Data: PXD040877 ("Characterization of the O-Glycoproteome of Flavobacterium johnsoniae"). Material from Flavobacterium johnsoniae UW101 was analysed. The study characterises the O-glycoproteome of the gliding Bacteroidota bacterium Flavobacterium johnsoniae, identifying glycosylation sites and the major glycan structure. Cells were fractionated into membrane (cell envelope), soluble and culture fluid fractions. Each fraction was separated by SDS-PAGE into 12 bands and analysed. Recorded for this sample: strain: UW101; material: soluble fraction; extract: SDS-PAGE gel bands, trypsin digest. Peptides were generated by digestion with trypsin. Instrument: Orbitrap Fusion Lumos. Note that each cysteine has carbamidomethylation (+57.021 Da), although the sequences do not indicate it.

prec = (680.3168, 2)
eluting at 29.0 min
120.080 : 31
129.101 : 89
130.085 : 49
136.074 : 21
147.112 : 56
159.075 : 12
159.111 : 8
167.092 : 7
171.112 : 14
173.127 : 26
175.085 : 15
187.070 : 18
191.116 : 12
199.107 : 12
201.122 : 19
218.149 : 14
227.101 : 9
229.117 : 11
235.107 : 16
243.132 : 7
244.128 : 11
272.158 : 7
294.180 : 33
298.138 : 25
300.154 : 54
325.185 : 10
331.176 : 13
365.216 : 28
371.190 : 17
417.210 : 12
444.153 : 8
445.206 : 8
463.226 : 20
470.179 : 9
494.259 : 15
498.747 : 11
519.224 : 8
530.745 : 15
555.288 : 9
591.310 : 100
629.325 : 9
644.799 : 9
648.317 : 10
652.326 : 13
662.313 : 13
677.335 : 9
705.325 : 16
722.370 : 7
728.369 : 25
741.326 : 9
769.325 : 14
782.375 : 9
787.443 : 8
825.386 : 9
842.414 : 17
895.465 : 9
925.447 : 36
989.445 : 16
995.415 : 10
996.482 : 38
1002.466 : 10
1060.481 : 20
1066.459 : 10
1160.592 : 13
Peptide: ADLAM(+15.99)NHPEAFK
Chance of being right: 0.99
Other possibilities: n/a
Formula: C59H90N16O19S | Calculated mass: 1358.6289 Da | Matched intensity: 72% | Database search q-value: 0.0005 | Species: Flavobacterium johnsoniae | Order taken from the database: none
Assigned peaks: immonium F 120.080, y1-H2O 129.101, y1-NH3 130.085, y1 147.112, a2 159.075, b2 187.070, internal PE-CO 199.107, internal DL-CO 201.122, internal PE 227.101, internal DL 229.117, a3 272.158, y2 294.180, internal PEA 298.138, b3 300.154, y3 365.216, b4 371.190, internal PEAF 445.206, internal AM(+15.99)NH 470.179, y4 494.259, y9-CH4SO^2+ 498.747, y9^2+ 530.745, y5 591.310, y11^2+ 644.799, precursor-CH4SO^2+ 648.317, b7-CH4SO 705.325, y6 728.369, a7 741.326, b7 769.325, y7-NH3 825.386, y7 842.414, y8-CH4SO 925.447, y8 989.445, b9 995.415, y9-CH4SO 996.482, y9 1060.481, b10 1066.459